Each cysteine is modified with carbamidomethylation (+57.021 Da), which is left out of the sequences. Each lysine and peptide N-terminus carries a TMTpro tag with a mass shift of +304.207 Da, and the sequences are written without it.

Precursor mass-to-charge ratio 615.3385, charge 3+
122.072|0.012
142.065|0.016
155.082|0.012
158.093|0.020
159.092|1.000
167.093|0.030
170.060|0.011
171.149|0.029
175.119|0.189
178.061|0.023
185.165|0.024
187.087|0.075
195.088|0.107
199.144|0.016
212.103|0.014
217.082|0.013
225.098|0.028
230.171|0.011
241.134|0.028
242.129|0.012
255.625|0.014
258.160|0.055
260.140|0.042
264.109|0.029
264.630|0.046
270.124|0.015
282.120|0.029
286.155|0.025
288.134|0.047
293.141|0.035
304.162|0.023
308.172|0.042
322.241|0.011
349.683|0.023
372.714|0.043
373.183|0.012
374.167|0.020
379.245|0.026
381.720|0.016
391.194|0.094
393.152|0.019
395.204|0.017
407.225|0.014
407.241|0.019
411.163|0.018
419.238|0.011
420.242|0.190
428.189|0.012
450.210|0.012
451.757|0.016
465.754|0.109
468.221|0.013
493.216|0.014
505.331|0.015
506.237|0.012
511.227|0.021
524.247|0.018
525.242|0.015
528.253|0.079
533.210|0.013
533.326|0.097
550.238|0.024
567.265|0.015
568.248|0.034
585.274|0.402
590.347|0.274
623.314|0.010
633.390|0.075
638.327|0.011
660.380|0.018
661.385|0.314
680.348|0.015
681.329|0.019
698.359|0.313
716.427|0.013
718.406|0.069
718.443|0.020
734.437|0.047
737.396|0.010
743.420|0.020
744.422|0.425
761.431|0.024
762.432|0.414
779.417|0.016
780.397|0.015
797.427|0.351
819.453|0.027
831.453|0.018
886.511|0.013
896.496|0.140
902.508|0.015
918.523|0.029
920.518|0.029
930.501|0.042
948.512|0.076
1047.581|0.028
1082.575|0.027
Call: DLGATWVVLGHSER 0.99
Modifications: only the fixed ones; Backbone bonds with an ion: 13 of 13; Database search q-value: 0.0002; Observed mass: 1842.994 Da; Residues the ladder does not order: none
Ion assignments:
m/z 175.119: y1
m/z 304.162: y2
m/z 391.194: y3
m/z 528.253: y4
m/z 264.630: y4^2+
m/z 585.274: y5
m/z 293.141: y5^2+
m/z 698.359: y6
m/z 349.683: y6^2+
m/z 797.427: y7
m/z 896.496: y8
m/z 1082.575: y9
m/z 420.242: b1
m/z 533.326: b2
m/z 590.347: b3
m/z 661.385: b4
m/z 762.432: b5
m/z 948.512: b6
m/z 1047.581: b7
m/z 158.093: y1-NH3
m/z 373.183: y3-H2O
m/z 374.167: y3-NH3
m/z 511.227: y4-NH3
m/z 255.625: y4-H2O^2+
m/z 567.265: y5-H2O
m/z 568.248: y5-NH3
m/z 680.348: y6-H2O
m/z 681.329: y6-NH3
m/z 779.417: y7-H2O
m/z 780.397: y7-NH3
m/z 744.422: b5-H2O
m/z 930.501: b6-H2O
m/z 718.406: b11-H2O^2+
m/z 505.331: a2
m/z 633.390: a4
m/z 734.437: a5
m/z 920.518: a6
m/z 167.093: int GH-CO
m/z 171.149: int VV-CO
m/z 195.088: int GH
m/z 199.144: int VV
m/z 217.082: int SE
m/z 225.098: int HS
m/z 258.160: int WV-CO
m/z 260.140: int TW-CO
m/z 264.109: int GHS-H2O
m/z 270.124: int TW-H2O
m/z 282.120: int GHS
m/z 286.155: int WV
m/z 288.134: int TW
m/z 308.172: int LGH
m/z 395.204: int LGHS
m/z 407.241: int VLGH
m/z 411.163: int GHSE
m/z 159.092: imm. W

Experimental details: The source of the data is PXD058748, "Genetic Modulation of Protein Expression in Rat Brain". The sample was sourced from Rattus norvegicus. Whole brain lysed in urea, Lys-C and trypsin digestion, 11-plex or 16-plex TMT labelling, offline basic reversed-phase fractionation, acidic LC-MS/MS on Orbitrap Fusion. Sample details: material: whole brain. For digestion, trypsin was used. Setup: Orbitrap Fusion, HCD.